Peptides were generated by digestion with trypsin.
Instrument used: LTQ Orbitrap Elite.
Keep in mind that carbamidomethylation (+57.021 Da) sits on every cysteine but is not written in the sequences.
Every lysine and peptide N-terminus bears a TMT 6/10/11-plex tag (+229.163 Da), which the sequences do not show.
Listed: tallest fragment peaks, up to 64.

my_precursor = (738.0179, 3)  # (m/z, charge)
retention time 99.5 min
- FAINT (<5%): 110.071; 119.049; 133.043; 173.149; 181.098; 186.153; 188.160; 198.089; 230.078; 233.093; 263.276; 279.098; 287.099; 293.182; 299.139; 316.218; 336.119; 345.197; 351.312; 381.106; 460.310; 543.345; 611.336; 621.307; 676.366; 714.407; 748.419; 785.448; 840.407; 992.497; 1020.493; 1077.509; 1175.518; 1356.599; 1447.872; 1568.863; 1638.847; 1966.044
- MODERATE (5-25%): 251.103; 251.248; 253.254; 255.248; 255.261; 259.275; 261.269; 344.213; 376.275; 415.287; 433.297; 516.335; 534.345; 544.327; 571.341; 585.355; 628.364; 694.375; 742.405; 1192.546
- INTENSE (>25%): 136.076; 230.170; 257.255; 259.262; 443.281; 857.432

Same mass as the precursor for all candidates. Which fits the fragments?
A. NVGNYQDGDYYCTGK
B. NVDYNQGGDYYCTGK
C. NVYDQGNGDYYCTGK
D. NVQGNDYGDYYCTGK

D fits best. Matching the b and y ions to the spectrum gives 10 for A, 10 for B, 10 for C and 13 for D.

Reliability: 99%
Matched peaks: [(133.043, "imm(C(cam))"), (136.076, "imm(Y)"), (230.078, "internal ND"), (230.170, "tag ion"), (251.103, "internal DY-CO"), (279.098, "internal DY"), (287.099, "internal GND"), (316.218, "a1"), (336.119, "internal DYG"), (344.213, "b1"), (376.275, "y1"), (415.287, "a2"), (433.297, "y2"), (443.281, "b2"), (516.335, "y3-H2O"), (534.345, "y3"), (543.345, "a3"), (571.341, "b3"), (611.336, "b4-NH3"), (628.364, "b4"), (676.366, "y4-H2O"), (694.375, "y4"), (714.407, "a5"), (742.405, "b5"), (840.407, "b6-NH3"), (857.432, "b6"), (992.497, "a7"), (1020.493, "b7"), (1077.509, "b8"), (1175.518, "b9-NH3"), (1192.546, "b9")]